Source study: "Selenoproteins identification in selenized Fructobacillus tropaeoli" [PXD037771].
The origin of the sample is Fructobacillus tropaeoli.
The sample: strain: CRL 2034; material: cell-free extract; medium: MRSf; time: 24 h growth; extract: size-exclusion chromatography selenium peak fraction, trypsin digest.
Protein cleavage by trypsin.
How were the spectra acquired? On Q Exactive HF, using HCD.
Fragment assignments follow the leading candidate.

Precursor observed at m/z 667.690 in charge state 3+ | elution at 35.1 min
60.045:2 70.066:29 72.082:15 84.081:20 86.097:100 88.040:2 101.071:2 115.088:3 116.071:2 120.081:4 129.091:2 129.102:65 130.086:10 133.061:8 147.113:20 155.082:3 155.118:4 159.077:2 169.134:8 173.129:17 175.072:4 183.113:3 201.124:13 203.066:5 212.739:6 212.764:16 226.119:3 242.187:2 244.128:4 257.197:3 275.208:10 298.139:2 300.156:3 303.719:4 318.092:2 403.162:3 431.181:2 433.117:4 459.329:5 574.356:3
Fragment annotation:
147.113 → y1 +K
275.208 → y2 +K
459.329 → y4 +AL
574.356 → y5 +D
201.124 → b2 +LS
431.181 → b4 +DD
129.102 → y1-H2O
130.086 → y1-NH3
257.197 → y2-H2O
183.113 → b2-H2O
298.139 → b3-H2O
173.129 → a2
175.072 → int(SD-CO)
203.066 → int(SD)
242.187 → int(LK)
244.128 → int(DK)
300.156 → int(DAL)
318.092 → int(SDD)
433.117 → int(SDDD)
60.045 → imm. S
70.066 → imm. P
84.081 → imm. K-NH3
86.097 → imm. L/I
88.040 → imm. D
101.071 → imm. Q
Proposed peptide: LSDDDKKPTQDALDALKK
Reliability: 0.90
Monoisotopic mass: 2000.0426 Da
Bond coverage: 6 of 17
From protein: Chaperone protein DnaK (dnaK, A0ABN9YJH5)
Position in protein: 528-545
Order taken from the database: L1-S2, D5-L13, A15-L16